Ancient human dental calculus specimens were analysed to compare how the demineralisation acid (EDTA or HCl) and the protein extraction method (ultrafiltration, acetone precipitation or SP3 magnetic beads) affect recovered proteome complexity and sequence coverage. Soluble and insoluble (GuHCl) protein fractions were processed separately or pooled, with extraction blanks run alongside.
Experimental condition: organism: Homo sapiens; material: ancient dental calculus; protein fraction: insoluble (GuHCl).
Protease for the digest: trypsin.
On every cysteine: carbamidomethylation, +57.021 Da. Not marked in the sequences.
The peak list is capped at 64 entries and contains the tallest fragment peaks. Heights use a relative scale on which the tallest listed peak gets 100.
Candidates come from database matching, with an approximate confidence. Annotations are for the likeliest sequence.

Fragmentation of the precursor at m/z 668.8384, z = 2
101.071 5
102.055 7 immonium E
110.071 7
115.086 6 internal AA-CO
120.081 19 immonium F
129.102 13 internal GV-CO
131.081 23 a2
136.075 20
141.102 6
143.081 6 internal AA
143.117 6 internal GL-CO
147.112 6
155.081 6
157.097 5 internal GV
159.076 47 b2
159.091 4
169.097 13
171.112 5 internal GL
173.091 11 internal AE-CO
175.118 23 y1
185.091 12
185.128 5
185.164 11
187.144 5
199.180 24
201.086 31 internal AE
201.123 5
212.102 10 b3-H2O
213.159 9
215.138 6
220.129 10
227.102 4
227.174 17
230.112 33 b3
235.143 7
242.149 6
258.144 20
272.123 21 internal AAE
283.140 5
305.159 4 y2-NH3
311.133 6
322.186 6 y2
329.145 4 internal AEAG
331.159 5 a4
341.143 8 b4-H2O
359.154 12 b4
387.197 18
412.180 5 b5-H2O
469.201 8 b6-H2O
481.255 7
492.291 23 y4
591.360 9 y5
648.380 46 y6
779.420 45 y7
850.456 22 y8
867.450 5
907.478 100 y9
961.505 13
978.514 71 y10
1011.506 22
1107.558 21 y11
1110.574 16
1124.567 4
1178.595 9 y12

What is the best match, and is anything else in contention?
{"SAAEAGAMGVGLFR": "99%"}